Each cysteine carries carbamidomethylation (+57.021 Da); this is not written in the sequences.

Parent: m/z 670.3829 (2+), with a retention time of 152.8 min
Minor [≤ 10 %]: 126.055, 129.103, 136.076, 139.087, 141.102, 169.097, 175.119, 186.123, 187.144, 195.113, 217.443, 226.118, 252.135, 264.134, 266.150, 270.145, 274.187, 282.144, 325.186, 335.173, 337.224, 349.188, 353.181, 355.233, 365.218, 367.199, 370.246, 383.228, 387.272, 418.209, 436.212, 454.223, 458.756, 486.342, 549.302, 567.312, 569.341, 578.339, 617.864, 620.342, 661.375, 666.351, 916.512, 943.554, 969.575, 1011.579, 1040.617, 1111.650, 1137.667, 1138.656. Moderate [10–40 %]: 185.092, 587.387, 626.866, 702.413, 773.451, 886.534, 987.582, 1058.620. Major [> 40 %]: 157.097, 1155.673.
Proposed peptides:
* SPPATLADTVLVR | firm
PTMs: none
Monoisotopic mass: 1338.7507 Da
Explained intensity: 92%
Bond coverage: 12 of 12
Source protein: Myosin-binding protein H (mybphb, A6H8Q3)
Species: Danio rerio
Neutral mass: 1338.751 Da
Residues whose order the peaks leave open: none
Explained peaks: internal PA-CO 141.102 | a2 157.097 | internal PA 169.097 | y1 175.119 | b2 185.092 | internal PP 195.113 | internal PAT-H2O 252.135 | b3-H2O 264.134 | internal PPA 266.150 | internal PAT 270.145 | y2 274.187 | b3 282.144 | a4 325.186 | b4-H2O 335.173 | b4 353.181 | internal PPAT 367.199 | y3-NH3 370.246 | internal PATL 383.228 | y3 387.272 | y4 486.342 | b6-H2O 549.302 | b6 567.312 | y11++ 578.339 | y5 587.387 | y12-H2O++ 617.864 | b7-H2O 620.342 | y12++ 626.866 | p-H2O++ 661.375 | y6 702.413 | y7 773.451 | y8 886.534 | y9-H2O 969.575 | y9 987.582 | y10-H2O 1040.617 | y10 1058.620 | y11-H2O 1137.667 | y11 1155.673

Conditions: Sample species: Danio rerio. Sample details: material: whole brain homogenate. enzyme=trypsin. Spectrometer: Q Exactive.